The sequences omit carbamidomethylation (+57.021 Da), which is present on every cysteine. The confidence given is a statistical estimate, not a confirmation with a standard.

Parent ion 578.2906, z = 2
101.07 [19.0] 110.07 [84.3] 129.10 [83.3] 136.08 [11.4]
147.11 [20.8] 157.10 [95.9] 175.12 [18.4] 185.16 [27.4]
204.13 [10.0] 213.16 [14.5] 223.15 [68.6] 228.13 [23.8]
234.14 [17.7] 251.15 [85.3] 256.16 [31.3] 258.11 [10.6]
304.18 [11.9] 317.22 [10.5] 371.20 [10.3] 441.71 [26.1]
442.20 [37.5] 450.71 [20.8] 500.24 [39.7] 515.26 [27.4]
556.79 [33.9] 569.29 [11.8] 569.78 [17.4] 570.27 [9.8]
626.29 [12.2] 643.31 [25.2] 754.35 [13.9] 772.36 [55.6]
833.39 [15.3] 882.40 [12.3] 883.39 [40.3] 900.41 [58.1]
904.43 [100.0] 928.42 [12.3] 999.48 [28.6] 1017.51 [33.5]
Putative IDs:
* (carb)-LVQEQGSHSK, almost certain, 99%
Modifications: carbamylation on the N-terminus; Molecular formula: C47H78N16O18; Calculated monoisotopic mass: 1154.5680 Da; Cleavages seen: 8 of 9; Protein's organism: Homo sapiens; Residues the ladder does not order: G6-S7
Marked peaks: imm. Q = 101.07; imm. H = 110.07; a1 = 129.10; y1 = 147.11; b1 = 157.10; int(VQ) = 228.13; y2 = 234.14; b2 = 256.16; int(QE) = 258.11; y3 = 371.20; y8-H2O²⁺ = 441.71; y8-NH3²⁺ = 442.20; y8²⁺ = 450.71; y9²⁺ = 500.24; y5 = 515.26; precursor-H2O²⁺ = 569.29; precursor-NH3²⁺ = 569.78; y6-NH3 = 626.29; y6 = 643.31; y7-H2O = 754.35; y7 = 772.36; y8-H2O = 882.40; y8-NH3 = 883.39; y8 = 900.41; b8-H2O = 904.43; y9 = 999.48

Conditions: The biological material was derived from Homo sapiens. Conditions of this sample: material: primary fallopian tube epithelial cells. Cleaved with trypsin. MS2 fragmentation method: HCD.